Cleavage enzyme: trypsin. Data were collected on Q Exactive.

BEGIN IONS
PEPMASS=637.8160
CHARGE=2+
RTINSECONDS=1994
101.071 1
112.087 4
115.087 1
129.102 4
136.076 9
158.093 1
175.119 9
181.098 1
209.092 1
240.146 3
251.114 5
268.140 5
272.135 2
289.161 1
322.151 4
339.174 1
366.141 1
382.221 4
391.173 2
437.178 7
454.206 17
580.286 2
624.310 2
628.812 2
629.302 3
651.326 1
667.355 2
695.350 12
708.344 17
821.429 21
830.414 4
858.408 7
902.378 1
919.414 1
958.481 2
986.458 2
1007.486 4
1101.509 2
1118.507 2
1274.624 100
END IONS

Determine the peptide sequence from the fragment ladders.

The neutral mass is 1273.617 Da for the 2+ precursor at m/z 637.8160.

Here is the y series, read from the C-terminus and starting from water plus a proton (19.018):
y1 175.119: +156.101 = R
y2 289.161: +114.042 = N
y4 580.286: +291.125 = perhaps Q + Y (order unknown)
y5 651.326: +71.040 = A
y6 708.344: +57.018 = G
y7 821.429: +113.085 = L/I
y9 1007.486: +186.057 = perhaps A + D, or E + G (order unknown)
Remainder from the last y ion to MH+: 267.14 = a stretch of undetermined residues

b fragments, read from the N-terminus, starting with one proton (1.007):
b(n) 268.140: +267.133 = a stretch of undetermined residues
b(n) 339.174: +71.034 = A
b(n) 454.206: +115.032 = D
b(n) 624.310: +170.104 = perhaps A + V, or G + L/I (order unknown)
b(n) 695.350: +71.040 = A
b(n) 858.408: +163.058 = Y
b(n) 986.458: +128.050 = Q
Spacing between the final b ion and MH+ minus water: 270.16 = perhaps N + R (order unknown)

Partial sequence: {267.133}ADLGAYQNR. Read L as L or I.

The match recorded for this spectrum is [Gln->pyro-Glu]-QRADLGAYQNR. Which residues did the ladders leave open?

267.133: [Gln->pyro-Glu]-QR, 267.133 by calculation
Its calculated mass is 1273.616 Da, and the precursor gives 1273.617.

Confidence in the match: firm, 99%
Peaks accounted for: 175.12 (y1), 289.16 (y2), 580.29 (y4), 651.33 (y5), 708.34 (y6), 821.43 (y7), 1007.49 (y9), 268.14 (b2), 339.17 (b3), 454.21 (b4), 624.31 (b6), 695.35 (b7), 858.41 (b8), 986.46 (b9), 158.09 (y1-NH3), 272.14 (y2-NH3), 919.41 (y8-NH3), 251.11 (b2-NH3), 322.15 (b3-NH3), 437.18 (b4-NH3), 240.15 (a2), 667.36 (a7), 830.41 (a8), 958.48 (a9), 628.81 (parent-H2O 2+), 629.30 (parent-NH3 2+), 1274.62 (parent), 101.07 (immonium Q), 112.09 (immonium R-NH3), 136.08 (immonium Y)